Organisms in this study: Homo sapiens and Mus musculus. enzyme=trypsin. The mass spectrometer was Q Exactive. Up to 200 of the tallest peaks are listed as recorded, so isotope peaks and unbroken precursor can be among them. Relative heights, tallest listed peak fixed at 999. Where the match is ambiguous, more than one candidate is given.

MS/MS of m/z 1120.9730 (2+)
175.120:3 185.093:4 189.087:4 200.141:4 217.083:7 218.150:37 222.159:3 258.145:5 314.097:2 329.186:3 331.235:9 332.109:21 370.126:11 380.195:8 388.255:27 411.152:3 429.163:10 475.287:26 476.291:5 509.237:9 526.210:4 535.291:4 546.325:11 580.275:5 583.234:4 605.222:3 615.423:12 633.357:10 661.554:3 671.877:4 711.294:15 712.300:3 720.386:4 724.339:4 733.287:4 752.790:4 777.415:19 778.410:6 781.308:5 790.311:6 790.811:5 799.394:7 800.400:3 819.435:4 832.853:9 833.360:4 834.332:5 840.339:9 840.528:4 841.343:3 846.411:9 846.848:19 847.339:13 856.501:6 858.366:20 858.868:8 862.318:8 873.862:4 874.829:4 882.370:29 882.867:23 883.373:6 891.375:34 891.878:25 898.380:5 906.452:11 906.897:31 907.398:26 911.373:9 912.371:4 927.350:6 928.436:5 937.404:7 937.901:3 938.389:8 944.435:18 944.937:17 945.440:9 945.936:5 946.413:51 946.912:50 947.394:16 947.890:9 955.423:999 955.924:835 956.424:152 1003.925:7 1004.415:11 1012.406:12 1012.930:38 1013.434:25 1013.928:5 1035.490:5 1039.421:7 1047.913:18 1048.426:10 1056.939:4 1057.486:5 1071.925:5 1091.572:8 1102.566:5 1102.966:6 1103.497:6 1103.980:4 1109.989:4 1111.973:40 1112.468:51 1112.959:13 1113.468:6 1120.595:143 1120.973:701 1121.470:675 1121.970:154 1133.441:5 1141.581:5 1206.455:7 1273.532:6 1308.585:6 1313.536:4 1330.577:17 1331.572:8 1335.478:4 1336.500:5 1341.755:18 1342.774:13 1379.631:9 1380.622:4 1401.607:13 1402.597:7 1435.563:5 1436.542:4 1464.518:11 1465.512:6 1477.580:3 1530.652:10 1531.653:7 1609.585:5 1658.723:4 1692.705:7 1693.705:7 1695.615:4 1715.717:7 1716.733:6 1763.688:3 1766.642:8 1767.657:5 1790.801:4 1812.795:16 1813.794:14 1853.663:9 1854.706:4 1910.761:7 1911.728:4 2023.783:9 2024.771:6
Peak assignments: 218.150 y2 +AK, 331.235 y3 +L, 388.255 y4 +G, 475.287 y5 +S, 546.325 y6 +A, 633.357 y7 +S, 720.386 y8 +S, 777.415 y9 +G, 906.452 y10 +E, 1035.490 y11 +E, 1330.577 y14 +GSE[Cation:Na], 1401.607 y15 +A, 1530.652 y16 +E, 1658.723 y17 +Q, 1715.717 y18 +G, 858.366 y18(2+), 1812.795 y19 +P, 906.897 y19(2+), 955.423 y20(2+) +P, 1012.930 y21(2+) +D, 217.083 b2 +SE, 332.109 b3 +D, 429.163 b4 +P, 526.210 b5 +P, 583.234 b6 +G, 711.294 b7 +Q, 840.339 b8 +E, 911.373 b9 +A, 1206.455 b12 +GSE[Cation:Na], 1695.615 b17, 2023.783 b21, 200.141 y2-H2O, 1313.536 y14-NH3, 898.380 y19-NH3(2+), 946.413 y20-H2O(2+), 1003.925 y21-H2O(2+), 1004.415 y21-NH3(2+), 314.097 b3-H2O, 411.152 b4-H2O, 189.087 a2, 883.373 a9, 1111.973 precursor-H2O(2+), 1120.973 precursor(2+), 258.145 internal SGL, 380.195 internal PPGQ, 509.237 internal PPGQE, 580.275 internal PPGQEA, 476.291 y5 M+1, 712.300 b7 M+1, 841.343 b8 M+1, 858.868 y18(2+) M+1, 907.398 y19(2+) M+1, 912.371 b9 M+1, 946.912 y20-H2O(2+) M+1, 955.924 y20(2+) M+1, 956.424 y20(2+) M+2, 1013.434 y21(2+) M+1, 1013.928 y21(2+) M+2, 1112.468 precursor-H2O(2+) M+1, 1112.959 precursor-H2O(2+) M+2, 1113.468 precursor-H2O(2+) M+3, 1121.470 precursor(2+) M+1, 1121.970 precursor(2+) M+2, 1331.572 y14 M+1, 1531.653 y16 M+1, 1716.733 y18 M+1, 1813.794 y19 M+1, 2024.771 b21 M+1
Proposed peptide: SEDPPGQEAGSEEEGSSASGLAK + a sodium ion in place of a proton (+21.982 Da) (site open)
Est. probability: 90%
Lower-ranked matches: nothing close
Taxon: Homo sapiens
Measured neutral mass: 2239.931 Da